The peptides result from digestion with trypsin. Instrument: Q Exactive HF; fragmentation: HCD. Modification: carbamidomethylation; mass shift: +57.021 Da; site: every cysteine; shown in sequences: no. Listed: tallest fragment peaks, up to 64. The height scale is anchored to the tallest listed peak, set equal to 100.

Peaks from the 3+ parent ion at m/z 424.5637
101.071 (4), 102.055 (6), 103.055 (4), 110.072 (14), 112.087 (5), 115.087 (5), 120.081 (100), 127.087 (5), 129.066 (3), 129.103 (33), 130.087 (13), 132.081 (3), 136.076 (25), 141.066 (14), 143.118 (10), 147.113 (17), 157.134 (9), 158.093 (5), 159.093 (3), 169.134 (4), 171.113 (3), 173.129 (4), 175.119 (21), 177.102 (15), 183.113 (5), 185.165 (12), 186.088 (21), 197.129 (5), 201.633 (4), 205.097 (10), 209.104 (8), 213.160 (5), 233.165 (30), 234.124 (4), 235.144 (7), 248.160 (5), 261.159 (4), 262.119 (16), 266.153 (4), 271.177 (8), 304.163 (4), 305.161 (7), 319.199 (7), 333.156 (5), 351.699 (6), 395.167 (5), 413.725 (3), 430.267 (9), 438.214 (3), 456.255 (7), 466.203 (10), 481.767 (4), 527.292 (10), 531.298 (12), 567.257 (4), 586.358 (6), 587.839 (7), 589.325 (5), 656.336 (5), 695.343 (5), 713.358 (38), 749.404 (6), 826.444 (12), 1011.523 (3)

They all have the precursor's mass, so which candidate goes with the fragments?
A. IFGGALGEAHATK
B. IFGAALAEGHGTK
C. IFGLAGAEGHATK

IFGGALGEAHATK (A). The counts of b and y ions that match are 11 for A, 4 for B and 7 for C.

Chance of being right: 99%
Annotated peaks:
  101.07 internal-GA-CO
  102.06 Imm-E
  110.07 Imm-H
  120.08 Imm-F
  129.07 internal-GA
  129.10 y1-H2O
  130.09 y1-NH3
  143.12 internal-LG-CO
  147.11 y1
  171.11 internal-LG
  177.10 internal-FG-CO
  186.09 internal-GGA
  205.10 internal-FG
  209.10 internal-AH
  233.17 a2
  248.16 y2
  261.16 b2
  262.12 internal-FGG
  319.20 y3
  333.16 internal-FGGA
  395.17 internal-GEAH
  413.73 y8++
  456.26 y4
  527.29 y5
  656.34 y6
  695.34 y7-H2O
  713.36 y7
  826.44 y8
  1011.52 y11